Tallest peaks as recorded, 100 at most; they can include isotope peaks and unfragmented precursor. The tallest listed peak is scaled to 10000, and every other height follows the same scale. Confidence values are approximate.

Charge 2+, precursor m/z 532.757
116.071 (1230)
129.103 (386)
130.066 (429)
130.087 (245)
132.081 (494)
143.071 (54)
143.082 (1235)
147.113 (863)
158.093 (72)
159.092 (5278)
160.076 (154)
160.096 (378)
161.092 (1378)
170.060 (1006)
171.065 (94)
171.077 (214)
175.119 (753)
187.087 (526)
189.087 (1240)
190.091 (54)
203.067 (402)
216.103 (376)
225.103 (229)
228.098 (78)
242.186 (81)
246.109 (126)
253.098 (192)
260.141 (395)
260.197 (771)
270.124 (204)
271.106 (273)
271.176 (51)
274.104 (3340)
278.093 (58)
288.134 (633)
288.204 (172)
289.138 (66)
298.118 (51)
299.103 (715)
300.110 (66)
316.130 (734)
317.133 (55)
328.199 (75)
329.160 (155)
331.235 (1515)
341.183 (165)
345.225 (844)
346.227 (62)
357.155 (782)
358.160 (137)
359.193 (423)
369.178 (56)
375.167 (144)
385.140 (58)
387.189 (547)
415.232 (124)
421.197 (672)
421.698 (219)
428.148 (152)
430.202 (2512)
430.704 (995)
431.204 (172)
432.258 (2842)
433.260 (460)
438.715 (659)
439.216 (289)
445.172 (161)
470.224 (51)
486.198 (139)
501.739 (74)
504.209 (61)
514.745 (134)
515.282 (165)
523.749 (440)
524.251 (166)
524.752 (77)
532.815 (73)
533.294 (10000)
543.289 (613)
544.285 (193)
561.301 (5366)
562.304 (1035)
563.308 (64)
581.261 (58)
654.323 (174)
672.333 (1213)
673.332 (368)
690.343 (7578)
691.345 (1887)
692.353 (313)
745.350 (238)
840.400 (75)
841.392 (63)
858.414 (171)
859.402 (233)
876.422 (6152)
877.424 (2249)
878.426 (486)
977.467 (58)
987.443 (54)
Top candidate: STWEESGLR - 99%
Modifications: none | Formula: C45H69N13O17 | Explained intensity: 69% | Cleavages seen: 8 of 8 | Protein: rRNA methyltransferase 3, mitochondrial (MRM3, Q9HC36) | Organism: Homo sapiens | Neutral mass: 1063.499 Da | Order taken from the database: none
Annotation: 175.119 y(1), 288.204 y(2), 345.225 y(3), 432.258 y(4), 561.301 y(5), 690.343 y(6), 876.422 y(7), 438.715 y(7)++, 977.467 y(8), 189.087 b(2), 375.167 b(3), 504.209 b(4), 158.093 y(1)-NH3, 271.176 y(2)-NH3, 328.199 y(3)-NH3, 415.232 y(4)-NH3, 543.289 y(5)-H2O, 672.333 y(6)-H2O, 858.414 y(7)-H2O, 859.402 y(7)-NH3, 430.202 y(7)-NH3++, 171.077 b(2)-H2O, 357.155 b(3)-H2O, 486.198 b(4)-H2O, 161.092 a(2), 523.749 precursor-H2O++, 260.141 internal-TW-CO, 270.124 internal-TW-H2O, 274.104 internal-ESG, 288.134 internal-TW, 298.118 internal-WE-H2O, 316.130 internal-WE, 387.189 internal-ESGL, 445.172 internal-WEE, 159.092 Imm-W, 160.096 Imm-W M+1, 190.091 b(2) M+1, 289.138 internal-TW M+1, 317.133 internal-WE M+1, 346.227 y(3) M+1, 358.160 b(3)-H2O M+1, 430.704 y(7)-NH3++ M+1, 431.204 y(7)-NH3++ M+2, 433.260 y(4) M+1, 439.216 y(7)++ M+1, 524.251 precursor-H2O++ M+1, 524.752 precursor-H2O++ M+2, 562.304 y(5) M+1, 563.308 y(5) M+2, 673.332 y(6)-H2O M+1, 691.345 y(6) M+1, 692.353 y(6) M+2, 877.424 y(7) M+1, 878.426 y(7) M+2

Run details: The sample comes from Homo sapiens. MS2 fragmentation method: HCD.